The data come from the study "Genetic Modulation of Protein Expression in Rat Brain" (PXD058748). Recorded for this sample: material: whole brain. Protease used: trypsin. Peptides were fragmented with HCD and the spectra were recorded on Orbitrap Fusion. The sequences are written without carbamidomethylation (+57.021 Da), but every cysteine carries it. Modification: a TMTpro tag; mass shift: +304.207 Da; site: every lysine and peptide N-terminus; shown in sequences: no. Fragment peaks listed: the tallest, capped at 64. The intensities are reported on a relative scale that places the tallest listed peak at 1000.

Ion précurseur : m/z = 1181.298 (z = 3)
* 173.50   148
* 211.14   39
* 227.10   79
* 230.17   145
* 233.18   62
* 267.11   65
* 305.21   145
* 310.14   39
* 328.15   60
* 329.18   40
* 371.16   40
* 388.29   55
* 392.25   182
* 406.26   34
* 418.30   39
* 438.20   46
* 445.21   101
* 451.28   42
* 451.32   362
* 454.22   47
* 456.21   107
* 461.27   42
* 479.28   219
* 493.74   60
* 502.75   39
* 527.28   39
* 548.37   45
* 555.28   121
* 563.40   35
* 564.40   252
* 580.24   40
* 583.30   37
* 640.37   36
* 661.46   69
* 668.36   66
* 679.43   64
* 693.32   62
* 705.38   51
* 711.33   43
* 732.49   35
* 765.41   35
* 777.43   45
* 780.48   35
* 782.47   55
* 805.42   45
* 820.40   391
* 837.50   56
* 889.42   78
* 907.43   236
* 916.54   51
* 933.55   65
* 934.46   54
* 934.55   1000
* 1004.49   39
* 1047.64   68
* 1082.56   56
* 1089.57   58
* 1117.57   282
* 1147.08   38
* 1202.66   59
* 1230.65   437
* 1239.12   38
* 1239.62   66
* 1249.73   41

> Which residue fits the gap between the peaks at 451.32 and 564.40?
The gap amounts to 113.08; the matching residue is leucine or isoleucine (L/I) at residue mass 113.08.

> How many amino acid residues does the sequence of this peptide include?
Length: 27 residues.

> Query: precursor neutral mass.
3540.872 Da = 3 × (m/z − 1.00728).

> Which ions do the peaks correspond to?
211.14 int. PI
227.10 int. PE
267.11 int. HE
305.21 cleaved tag
310.14 int. PET-H2O
328.15 int. PET
329.18 int. TQV
371.16 int. PGTD
392.25 b_1
451.28 a_2
451.32 y_1
456.21 int. PETQ
461.27 b_2-H2O
479.28 b_2
555.28 int. PETQV
564.40 y_2
668.36 int. PETQVL
679.43 y_3
705.38 b_4
780.48 y_4
820.40 b_5
837.50 y_5
889.42 b_6-H2O
907.43 b_6
916.54 y_6-H2O
934.55 y_6
1004.49 b_7
1047.64 y_7
1082.56 b_17++
1089.57 a_8
1117.57 b_8
1147.08 b_18++
1202.66 a_9
1230.65 b_9
1239.12 b_20-H2O++
1239.62 b_20-NH3++
1249.73 y_9

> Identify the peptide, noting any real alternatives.
#1 SSPEDSPIIPETQVLHEETTIPGTDLK, probability 99%

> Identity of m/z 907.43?
The peak at m/z 907.43 is the ion b_6, which here means the first 6 residues (SSPEDS), charge 1+.

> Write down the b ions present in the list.
b1, b2, b4, b5, b6, b7, b8, b9, b17 and b18.

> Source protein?
Teneurin transmembrane protein 3 (Tenm3, A0ABK0M886), residues 991 to 1017.

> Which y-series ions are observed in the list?
y1, y2, y3, y4, y5, y6, y7 and y9.